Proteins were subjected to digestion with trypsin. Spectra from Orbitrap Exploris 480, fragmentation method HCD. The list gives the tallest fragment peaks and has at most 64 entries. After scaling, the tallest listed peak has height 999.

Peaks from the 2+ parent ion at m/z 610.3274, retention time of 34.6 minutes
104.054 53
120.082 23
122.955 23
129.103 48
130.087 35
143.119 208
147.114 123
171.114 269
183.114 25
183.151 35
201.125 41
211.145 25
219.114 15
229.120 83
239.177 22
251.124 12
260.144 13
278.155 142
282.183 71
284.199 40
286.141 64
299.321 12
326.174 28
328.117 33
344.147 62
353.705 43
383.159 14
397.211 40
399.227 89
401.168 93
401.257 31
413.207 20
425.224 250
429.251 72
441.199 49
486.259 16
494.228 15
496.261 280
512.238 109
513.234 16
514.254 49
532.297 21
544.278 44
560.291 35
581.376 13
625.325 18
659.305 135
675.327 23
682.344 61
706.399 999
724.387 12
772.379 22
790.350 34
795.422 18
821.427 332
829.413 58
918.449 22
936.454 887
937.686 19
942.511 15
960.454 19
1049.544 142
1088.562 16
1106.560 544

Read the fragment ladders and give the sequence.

Precursor m/z 610.3274, charge 2+, neutral mass 1218.640 Da.

y ladder (C-terminus first), start = water + proton (19.018):
y1 147.114: +128.096 = K
y2 278.155: +131.041 = M
y3 425.224: +147.069 = F
y4 496.261: +71.037 = A
y6 706.399: +210.138 = a gap (could be L/I + P, in either order)
y7 821.427: +115.028 = D
y8 936.454: +115.027 = D
y9 1049.544: +113.090 = L/I
y10 1106.560: +57.016 = G
Remaining mass between the last y ion and MH+: 113.09 = L/I

b fragments, read from the N-terminus, starting with one proton (1.007):
b2 171.114: +170.107 = a gap (could be A + V, or G + L/I, in either order)
b3 284.199: +113.085 = L/I
b4 399.227: +115.028 = D
b5 514.254: +115.027 = D
b7 724.387: +210.133 = a gap (could be L/I + P, in either order)
b8 795.422: +71.035 = A
Last b -> MH+ - H2O (whole peptide): 406.21 = residues left unassigned

These singly charged ions give only part of the sequence: LGLDD<gap 210.133>AFMK. Any L could be I.

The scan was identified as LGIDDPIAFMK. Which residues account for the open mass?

PI accounts for the 210.133 gap (calc. 210.137).
Whole peptide: calculated 1218.632 Da, measured 1218.640.

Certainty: 99%
Peak annotations: 104.054 immonium M, 120.082 immonium F, 129.103 y1-H2O, 130.087 y1-NH3, 143.119 a2, 147.114 y1, 171.114 b2, 183.151 internal PI-CO, 201.125 internal ID-CO, 211.145 internal PI, 219.114 internal AF, 229.120 internal ID, 260.144 y2-H2O, 278.155 y2, 282.183 internal PIA, 284.199 b3, 286.141 internal GID, 326.174 internal DPI, 328.117 internal DDP, 344.147 internal IDD, 353.705 y6^2, 397.211 internal DPIA, 399.227 b4, 401.168 internal GIDD, 425.224 y3, 429.251 internal PIAF, 441.199 internal IDDP, 486.259 a5, 496.261 y4, 514.254 b5, 560.291 internal PIAFM, 706.399 y6, 724.387 b7, 795.422 b8, 821.427 y7, 918.449 y8-H2O, 936.454 y8, 1049.544 y9, 1106.560 y10